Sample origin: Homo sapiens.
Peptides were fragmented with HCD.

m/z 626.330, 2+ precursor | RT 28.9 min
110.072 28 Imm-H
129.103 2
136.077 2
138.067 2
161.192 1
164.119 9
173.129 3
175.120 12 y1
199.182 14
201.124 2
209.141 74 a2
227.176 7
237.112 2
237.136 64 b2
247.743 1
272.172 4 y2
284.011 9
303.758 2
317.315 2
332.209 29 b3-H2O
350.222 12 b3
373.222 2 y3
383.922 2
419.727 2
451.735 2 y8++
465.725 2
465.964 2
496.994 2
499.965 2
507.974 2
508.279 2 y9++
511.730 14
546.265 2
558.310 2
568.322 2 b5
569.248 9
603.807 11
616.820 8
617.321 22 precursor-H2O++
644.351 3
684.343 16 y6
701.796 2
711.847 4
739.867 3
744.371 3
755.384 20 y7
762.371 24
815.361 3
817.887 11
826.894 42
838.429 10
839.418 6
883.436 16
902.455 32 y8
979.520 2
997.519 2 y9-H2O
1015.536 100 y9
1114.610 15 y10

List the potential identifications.
HVLFASSHTPR
Probability: 90%